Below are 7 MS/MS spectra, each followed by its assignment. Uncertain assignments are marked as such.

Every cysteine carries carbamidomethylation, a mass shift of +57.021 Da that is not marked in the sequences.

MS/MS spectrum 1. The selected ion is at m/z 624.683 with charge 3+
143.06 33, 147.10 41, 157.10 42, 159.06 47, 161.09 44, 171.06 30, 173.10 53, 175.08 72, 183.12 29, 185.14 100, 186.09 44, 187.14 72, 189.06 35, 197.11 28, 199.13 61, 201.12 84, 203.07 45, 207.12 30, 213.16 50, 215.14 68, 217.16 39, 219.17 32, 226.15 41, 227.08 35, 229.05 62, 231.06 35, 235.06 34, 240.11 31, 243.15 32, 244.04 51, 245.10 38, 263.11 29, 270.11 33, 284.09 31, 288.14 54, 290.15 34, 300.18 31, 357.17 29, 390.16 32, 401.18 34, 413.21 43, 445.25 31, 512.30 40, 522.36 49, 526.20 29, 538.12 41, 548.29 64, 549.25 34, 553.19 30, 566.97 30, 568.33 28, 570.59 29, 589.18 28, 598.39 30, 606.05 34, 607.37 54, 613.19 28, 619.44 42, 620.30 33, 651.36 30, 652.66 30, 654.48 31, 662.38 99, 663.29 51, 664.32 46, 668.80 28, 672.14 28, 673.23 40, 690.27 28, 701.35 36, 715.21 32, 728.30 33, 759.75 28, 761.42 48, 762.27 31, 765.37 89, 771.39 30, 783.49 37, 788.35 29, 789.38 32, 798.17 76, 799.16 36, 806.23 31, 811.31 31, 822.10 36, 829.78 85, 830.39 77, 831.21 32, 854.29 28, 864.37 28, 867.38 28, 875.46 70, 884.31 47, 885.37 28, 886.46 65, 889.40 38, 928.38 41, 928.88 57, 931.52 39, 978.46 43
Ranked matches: unidentified

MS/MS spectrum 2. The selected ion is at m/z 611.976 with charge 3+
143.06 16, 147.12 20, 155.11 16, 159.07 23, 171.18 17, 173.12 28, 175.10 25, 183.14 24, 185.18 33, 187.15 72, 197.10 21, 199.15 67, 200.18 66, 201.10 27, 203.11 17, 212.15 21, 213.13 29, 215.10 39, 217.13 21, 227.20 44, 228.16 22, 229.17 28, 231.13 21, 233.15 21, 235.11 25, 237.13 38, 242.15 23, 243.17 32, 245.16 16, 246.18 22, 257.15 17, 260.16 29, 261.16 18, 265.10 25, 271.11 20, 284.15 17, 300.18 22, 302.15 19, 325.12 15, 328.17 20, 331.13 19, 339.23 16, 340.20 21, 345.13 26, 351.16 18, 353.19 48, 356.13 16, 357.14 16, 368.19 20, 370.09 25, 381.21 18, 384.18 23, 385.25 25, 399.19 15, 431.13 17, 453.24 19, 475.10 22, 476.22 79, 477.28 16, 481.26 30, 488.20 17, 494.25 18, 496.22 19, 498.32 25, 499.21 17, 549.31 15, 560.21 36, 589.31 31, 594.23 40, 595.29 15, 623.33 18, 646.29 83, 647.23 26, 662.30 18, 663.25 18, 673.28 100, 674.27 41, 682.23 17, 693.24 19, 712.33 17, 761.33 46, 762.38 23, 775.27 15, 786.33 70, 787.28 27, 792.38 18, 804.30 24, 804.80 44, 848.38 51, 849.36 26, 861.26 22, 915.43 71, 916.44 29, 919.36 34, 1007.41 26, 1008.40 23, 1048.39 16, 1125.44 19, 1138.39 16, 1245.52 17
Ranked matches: no reliable match

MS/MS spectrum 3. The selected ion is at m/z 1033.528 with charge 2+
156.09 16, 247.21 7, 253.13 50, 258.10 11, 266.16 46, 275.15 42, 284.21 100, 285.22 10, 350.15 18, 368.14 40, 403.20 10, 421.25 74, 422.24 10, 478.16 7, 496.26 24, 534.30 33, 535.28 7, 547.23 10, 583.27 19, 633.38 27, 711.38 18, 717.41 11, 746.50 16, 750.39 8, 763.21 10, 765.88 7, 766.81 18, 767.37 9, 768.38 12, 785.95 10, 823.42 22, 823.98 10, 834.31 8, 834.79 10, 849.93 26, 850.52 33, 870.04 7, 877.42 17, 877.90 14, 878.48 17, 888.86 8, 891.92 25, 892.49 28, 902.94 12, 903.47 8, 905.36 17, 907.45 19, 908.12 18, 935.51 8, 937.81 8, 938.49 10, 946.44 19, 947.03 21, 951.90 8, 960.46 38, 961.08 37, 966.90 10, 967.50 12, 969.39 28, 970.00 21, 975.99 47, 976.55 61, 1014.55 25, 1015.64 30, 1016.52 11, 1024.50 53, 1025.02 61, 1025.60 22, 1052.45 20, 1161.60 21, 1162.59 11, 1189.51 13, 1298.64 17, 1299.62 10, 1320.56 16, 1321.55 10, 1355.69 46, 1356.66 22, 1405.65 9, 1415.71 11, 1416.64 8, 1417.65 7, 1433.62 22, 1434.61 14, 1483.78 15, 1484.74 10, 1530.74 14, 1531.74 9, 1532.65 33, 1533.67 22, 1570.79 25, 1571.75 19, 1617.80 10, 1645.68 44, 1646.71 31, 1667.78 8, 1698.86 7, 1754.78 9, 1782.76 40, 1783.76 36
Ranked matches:
1. DHDKSKGHFHMIVIHHK - high
Intensity explained: 65%
Backbone bonds with an ion: 16 of 16
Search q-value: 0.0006
Protein match: Semenogelin-2 (SEMG2, Q02383)
Taxon: Homo sapiens
Order not shown by the fragments: none
Identified fragments: b2 at 253.13, y2-H2O at 266.16, y2 at 284.21, b3-H2O at 350.15, b3 at 368.14, y3-H2O at 403.20, y3 at 421.25, y3 13C at 422.24, b4-H2O at 478.16, b4 at 496.26, y4 at 534.30, y4 13C at 535.28, b5 at 583.27, y5 at 633.38, b6 at 711.38, b12++ at 717.41, y6 at 746.50, b7-H2O at 750.39, b7 at 768.38, y13++ at 785.95, b14++ at 823.42, y14++ at 849.93, y7 at 877.42, b15++ at 891.92, b8 at 905.36, y15++ at 907.45, b16++ at 960.46, y16++ at 975.99, y8 at 1014.55, p-H2O++ at 1024.50, b9 at 1052.45, y9 at 1161.60, y9 13C at 1162.59, b10 at 1189.51, y10 at 1298.64, y10 13C at 1299.62, b11 at 1320.56, b11 13C at 1321.55, y11 at 1355.69, y11 13C at 1356.66, a12 at 1405.65, b12-H2O at 1415.71, b12 at 1433.62, b12 13C at 1434.61, y12 at 1483.78, y12 13C at 1484.74, b13 at 1532.65, b13 13C at 1533.67, y13 at 1570.79, y13 13C at 1571.75, a14 at 1617.80, b14 at 1645.68, b14 13C at 1646.71, y14 at 1698.86, b15 at 1782.76, b15 13C at 1783.76

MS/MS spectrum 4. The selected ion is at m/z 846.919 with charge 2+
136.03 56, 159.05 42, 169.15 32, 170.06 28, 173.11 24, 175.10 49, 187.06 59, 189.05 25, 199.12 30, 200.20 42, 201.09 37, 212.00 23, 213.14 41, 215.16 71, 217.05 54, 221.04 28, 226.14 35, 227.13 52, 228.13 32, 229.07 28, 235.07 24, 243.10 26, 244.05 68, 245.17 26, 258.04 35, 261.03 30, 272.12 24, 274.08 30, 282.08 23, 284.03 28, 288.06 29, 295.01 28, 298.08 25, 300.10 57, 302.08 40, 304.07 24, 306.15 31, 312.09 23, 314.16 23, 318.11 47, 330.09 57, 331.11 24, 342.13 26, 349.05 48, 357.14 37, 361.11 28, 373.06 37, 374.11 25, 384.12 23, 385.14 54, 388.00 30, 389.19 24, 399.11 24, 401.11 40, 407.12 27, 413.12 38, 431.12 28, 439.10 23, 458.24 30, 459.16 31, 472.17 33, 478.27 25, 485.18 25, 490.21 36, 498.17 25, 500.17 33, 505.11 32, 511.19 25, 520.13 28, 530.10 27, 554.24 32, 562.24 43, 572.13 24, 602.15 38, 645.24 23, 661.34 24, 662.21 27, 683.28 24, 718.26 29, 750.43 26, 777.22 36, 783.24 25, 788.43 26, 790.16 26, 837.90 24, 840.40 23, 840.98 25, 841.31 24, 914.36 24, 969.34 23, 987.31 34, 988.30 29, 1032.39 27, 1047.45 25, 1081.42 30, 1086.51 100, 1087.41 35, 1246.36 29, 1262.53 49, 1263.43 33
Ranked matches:
1. SETITEEELVGLMNK - fairly high
Intensity explained: 19%
Backbone bonds with an ion: 8 of 14
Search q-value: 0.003
Protein match: Carbonyl reductase [NADPH] 1 (CBR1, P16152)
Taxon: Homo sapiens
Order not shown by the fragments: S1-E2, T5-E7, L9-V10, L12-M13, N14-K15
Identified fragments: a2 at 189.05, b2-H2O at 199.12, b2 at 217.05, y2-H2O at 243.10, y2 at 261.03, b3-H2O at 300.10, b3 at 318.11, y7++ at 388.00, b4-H2O at 413.12, b4 at 431.12, y4 at 505.11, y5 at 562.24, y6 or b6 at 661.34, b7 at 790.16, p-H2O++ at 837.90, b9 or y9 at 1032.39, y11 at 1262.53, y11 13C at 1263.43

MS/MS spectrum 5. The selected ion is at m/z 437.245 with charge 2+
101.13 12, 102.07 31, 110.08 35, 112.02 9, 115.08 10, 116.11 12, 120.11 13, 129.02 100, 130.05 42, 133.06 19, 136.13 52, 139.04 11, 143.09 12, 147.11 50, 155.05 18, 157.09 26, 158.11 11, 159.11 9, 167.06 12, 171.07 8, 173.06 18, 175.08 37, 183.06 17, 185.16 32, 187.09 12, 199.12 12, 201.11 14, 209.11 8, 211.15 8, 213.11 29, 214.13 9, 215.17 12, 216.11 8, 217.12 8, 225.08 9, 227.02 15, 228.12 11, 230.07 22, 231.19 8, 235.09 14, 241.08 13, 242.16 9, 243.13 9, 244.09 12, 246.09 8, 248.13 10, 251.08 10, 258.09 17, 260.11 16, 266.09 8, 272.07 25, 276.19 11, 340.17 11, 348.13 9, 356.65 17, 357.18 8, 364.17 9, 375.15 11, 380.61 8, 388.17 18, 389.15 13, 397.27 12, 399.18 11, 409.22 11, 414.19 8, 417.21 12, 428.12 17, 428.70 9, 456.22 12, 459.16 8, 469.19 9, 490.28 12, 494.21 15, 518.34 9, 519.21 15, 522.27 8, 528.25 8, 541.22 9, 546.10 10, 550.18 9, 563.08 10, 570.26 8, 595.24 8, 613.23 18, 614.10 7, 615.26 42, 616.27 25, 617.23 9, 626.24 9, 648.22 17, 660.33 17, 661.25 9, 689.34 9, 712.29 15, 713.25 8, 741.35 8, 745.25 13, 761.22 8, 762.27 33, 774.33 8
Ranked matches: unknown

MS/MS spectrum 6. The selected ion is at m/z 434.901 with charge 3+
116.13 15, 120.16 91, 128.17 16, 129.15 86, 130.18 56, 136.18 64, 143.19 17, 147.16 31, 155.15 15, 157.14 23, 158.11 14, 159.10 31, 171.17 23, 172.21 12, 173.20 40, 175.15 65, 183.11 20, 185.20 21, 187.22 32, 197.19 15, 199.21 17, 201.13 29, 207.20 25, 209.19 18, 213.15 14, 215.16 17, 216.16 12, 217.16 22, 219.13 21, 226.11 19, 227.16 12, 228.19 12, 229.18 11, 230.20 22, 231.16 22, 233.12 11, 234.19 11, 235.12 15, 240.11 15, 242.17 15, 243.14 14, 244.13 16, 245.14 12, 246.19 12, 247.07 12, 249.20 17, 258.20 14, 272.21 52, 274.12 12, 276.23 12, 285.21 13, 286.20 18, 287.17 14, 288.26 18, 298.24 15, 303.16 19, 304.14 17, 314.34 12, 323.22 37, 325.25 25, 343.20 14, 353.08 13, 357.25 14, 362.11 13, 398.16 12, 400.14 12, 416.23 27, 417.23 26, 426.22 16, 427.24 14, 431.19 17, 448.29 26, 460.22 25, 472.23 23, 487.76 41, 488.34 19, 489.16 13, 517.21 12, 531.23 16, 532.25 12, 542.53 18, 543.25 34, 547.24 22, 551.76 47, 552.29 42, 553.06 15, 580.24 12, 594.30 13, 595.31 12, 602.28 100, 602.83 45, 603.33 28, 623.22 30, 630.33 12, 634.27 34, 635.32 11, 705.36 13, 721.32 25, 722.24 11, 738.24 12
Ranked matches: no reliable match

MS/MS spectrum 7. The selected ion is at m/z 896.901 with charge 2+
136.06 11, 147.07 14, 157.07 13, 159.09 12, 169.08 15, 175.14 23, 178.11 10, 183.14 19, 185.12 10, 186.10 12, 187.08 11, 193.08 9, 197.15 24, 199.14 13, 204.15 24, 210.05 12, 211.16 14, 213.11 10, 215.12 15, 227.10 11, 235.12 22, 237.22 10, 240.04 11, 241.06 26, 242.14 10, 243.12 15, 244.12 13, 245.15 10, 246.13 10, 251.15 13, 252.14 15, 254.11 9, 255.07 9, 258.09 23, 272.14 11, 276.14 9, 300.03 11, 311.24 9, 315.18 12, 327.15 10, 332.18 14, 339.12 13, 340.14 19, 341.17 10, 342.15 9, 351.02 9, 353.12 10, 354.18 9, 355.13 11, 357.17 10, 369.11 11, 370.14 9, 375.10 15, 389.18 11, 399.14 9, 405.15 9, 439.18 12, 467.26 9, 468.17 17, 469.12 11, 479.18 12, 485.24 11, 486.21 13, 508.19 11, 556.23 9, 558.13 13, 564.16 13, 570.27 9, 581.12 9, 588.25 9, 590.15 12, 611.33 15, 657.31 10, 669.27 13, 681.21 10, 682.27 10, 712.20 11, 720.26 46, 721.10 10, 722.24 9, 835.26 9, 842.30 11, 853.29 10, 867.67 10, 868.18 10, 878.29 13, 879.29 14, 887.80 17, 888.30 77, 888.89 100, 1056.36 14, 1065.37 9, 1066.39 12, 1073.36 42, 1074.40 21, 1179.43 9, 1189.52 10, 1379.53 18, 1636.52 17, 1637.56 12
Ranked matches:
1. RPCPFWNDISQCGR - medium
Identified fragments: y1-H2O at 157.07, imm. W at 159.09, y1 at 175.14, b2 at 254.11, y3-NH3 at 375.10, y5-NH3 at 590.15, y6 at 720.26, y6 13C at 721.10, y7 at 835.26, p-H2O++ at 888.30, p-NH3++ at 888.89, b8-NH3 at 1056.36, b8 at 1073.36, b8 13C at 1074.40, y11 at 1379.53, y13 at 1636.52, y13 13C at 1637.56

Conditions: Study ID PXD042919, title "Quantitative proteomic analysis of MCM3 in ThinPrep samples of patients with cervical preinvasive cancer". Sample from Homo sapiens. Protease for the digest: trypsin. Fragments were measured at unit resolution, so match them within 0.5 m/z.